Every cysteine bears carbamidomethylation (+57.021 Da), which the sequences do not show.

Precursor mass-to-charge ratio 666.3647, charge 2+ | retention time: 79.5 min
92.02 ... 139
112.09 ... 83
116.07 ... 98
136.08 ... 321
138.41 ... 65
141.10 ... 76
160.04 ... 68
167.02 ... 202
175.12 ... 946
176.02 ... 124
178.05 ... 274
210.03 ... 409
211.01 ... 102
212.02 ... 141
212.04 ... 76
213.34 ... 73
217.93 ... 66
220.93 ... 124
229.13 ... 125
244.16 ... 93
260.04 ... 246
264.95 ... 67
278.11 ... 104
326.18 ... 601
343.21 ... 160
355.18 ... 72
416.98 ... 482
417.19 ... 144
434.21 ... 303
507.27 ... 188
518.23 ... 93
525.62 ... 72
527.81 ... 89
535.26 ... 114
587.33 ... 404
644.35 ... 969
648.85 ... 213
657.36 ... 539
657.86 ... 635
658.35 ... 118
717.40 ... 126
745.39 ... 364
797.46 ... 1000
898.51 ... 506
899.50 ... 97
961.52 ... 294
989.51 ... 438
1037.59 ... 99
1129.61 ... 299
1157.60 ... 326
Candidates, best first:
1. YNRTPLPFPAR (confidence 0.99)
Chemical formula: C62H94N18O15
Calculated mass: 1330.7146 Da
Error: +0.2 ppm
Cleavages seen: 6 of 10
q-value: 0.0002
Fragment ions: 175.12 is y1, 343.21 is y3, 587.33 is y5, 797.46 is y7, 898.51 is y8, 527.81 is y9²⁺, 278.11 is b2, 434.21 is b3, 535.26 is b4, 745.39 is b6, 989.51 is b8, 1157.60 is b10, 229.13 is y2-NH3, 326.18 is y3-NH3, 1037.59 is y9-NH3, 417.19 is b3-NH3, 518.23 is b4-NH3, 507.27 is a4, 717.40 is a6, 961.52 is a8, 1129.61 is a10, 657.36 is precursor-H2O²⁺, 112.09 is imm(R-NH3), 136.08 is imm(Y), 657.86 is precursor-H2O²⁺+i

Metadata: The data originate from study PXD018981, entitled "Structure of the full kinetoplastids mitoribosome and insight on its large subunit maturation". Species listed for the study: Leishmania tarentolae and Trypanosoma cruzi cruzi. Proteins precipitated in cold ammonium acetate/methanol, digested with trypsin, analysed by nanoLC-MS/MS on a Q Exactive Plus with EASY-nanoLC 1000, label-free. Enzyme: trypsin.